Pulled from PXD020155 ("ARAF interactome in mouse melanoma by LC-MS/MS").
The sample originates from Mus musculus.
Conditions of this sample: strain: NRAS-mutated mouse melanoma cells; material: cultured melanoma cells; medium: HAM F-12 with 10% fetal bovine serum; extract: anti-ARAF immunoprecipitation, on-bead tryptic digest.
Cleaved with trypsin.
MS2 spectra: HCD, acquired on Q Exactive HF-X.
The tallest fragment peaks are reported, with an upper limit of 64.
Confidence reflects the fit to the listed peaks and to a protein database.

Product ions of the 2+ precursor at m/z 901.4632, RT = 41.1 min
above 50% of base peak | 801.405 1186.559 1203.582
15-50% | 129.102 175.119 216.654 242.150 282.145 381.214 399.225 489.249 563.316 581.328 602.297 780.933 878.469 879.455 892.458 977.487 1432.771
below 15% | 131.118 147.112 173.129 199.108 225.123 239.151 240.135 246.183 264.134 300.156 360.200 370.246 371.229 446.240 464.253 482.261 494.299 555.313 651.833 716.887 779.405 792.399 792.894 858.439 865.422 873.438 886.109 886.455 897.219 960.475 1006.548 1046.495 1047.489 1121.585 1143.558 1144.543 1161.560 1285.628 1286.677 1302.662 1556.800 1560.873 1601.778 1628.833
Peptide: SLPTTVPESPNYRNAR
Estimated confidence: 0.99
Next best: none
PTMs: none
Formula: C77H124N24O26
Calculated mass: 1800.9119 Da
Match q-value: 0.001
Protein: La-related protein 1 (Larp1, Q6ZQ58)
Protein positions: 743-758
Organism: Mus musculus
Neutral mass: 1800.912 Da
Residues the ladder does not order: S1-L2, P3-T4, P7-E8, S9-R13, N14-A15
Fragment annotation: {"173.129": "a2", "175.119": "y1", "199.108": "int PT", "282.145": "int PTT-H2O", "300.156": "int PTT", "360.200": "y3", "371.229": "a4", "381.214": "b4-H2O", "399.225": "b4", "482.261": "b5-H2O", "489.249": "y8++", "581.328": "b6-H2O", "602.297": "y10++", "651.833": "y11++", "792.399": "y14-H2O++", "792.894": "y14-NH3++", "801.405": "y14++", "873.438": "y7-NH3", "892.458": "precursor-H2O++", "960.475": "y8-NH3", "977.487": "y8", "1186.559": "y10-NH3", "1203.582": "y10", "1285.628": "y11-NH3", "1302.662": "y11"}